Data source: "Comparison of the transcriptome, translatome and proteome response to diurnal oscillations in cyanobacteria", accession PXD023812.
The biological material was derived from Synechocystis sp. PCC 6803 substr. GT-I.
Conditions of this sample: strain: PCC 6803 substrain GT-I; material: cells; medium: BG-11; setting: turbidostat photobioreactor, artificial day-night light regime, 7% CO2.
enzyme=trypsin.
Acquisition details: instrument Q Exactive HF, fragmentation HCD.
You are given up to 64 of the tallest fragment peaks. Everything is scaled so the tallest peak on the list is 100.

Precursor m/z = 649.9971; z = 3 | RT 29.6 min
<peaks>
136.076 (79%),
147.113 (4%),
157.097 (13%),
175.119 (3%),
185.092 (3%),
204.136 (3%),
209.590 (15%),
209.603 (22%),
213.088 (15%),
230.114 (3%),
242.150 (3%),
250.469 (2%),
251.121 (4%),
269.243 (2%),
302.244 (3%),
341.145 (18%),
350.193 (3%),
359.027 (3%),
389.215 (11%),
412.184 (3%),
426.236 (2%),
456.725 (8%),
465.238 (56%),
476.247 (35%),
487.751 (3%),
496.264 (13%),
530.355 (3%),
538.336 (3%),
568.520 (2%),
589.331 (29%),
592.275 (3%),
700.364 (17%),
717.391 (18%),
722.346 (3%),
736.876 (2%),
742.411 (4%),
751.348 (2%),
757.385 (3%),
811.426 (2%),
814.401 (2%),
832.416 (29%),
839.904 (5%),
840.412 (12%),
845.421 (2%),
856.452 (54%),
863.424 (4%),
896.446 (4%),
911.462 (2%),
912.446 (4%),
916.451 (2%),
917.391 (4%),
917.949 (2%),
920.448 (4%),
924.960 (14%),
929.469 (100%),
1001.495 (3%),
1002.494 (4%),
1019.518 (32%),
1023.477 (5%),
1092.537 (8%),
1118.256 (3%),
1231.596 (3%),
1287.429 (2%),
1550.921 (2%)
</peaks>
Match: VGLGTKADNYPDQLSGGQK, probability 0.99
Error: -0.2 ppm; Matched intensity: 81%; Protein match: ABC transporter (slr1735, P73721); Position in protein: 134-152; Order not fixed by the main ion series: G4-D8, G16-Q18
Annotation: imm. Y 136.076, y1 147.113, b2 157.097, int PD-CO 185.092, int PD 213.088, y5-NH3²⁺ 230.114, int QL 242.150, int PDQ 341.145, y7-H2O²⁺ 350.193, y4 389.215, y9-NH3²⁺ 456.725, y9²⁺ 465.238, y5 476.247, b6-H2O 538.336, y6 589.331, y7-NH3 700.364, y7 717.391, b14²⁺ 736.876, b8 742.411, y8-H2O 814.401, y8 832.416, y16²⁺ 839.904, b9 856.452, y17²⁺ 896.446, y9-H2O 911.462, y9-NH3 912.446, y18-NH3²⁺ 916.451, y18²⁺ 924.960, y9 929.469, b10-NH3 1002.494, b10 1019.518, y10 1092.537, b12 1231.596